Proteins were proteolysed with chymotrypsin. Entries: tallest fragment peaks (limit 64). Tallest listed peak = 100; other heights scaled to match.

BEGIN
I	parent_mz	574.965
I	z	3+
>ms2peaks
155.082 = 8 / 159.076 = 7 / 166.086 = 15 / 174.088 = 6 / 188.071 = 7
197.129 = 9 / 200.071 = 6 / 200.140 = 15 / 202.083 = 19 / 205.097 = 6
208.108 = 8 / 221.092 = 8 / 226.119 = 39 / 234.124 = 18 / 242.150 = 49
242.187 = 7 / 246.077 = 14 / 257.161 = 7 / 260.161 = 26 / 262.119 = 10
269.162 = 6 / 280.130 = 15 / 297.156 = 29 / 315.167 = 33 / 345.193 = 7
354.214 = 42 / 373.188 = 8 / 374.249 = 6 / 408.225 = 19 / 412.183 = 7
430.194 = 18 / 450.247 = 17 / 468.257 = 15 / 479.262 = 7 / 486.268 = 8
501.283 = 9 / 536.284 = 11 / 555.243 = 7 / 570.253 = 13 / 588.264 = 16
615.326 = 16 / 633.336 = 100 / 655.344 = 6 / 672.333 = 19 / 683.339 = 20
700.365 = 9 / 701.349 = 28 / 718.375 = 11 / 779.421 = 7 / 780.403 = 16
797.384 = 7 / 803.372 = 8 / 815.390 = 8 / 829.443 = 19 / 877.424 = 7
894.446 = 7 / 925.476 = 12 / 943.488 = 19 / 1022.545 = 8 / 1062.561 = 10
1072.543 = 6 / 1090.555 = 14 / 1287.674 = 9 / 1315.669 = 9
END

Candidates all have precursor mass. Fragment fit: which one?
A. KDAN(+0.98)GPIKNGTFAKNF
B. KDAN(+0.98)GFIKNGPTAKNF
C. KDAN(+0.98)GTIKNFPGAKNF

The answer is C, KDAN(+0.98)GTIKNFPGAKNF. Matched ions (b and y): 7 for A, 7 for B and 17 for C.

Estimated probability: 98%
Explained peaks:
633.336	y6
354.214	internal PGAK
226.119	b2-H2O
315.167	b3
297.156	b3-H2O
701.349	b7
683.339	b7-H2O
408.225	y3
943.488	b9
829.443	b8
430.194	b4
780.403	y7
588.264	b6
280.130	y2
200.140	internal AK
166.086	y1
468.257	internal PGAKN
1090.555	b10
570.253	b6-H2O
925.476	b9-H2O
536.284	y5
1062.561	a10
262.119	y2-H2O
1315.669	b13
1287.674	a13
1022.545	y9
155.082	internal PG
373.188	internal FPGA
159.076	internal GT
412.183	b4-H2O
242.187	internal IK
479.262	y4
257.161	internal GAK
894.446	y8
877.424	y8-NH3
1072.543	b10-H2O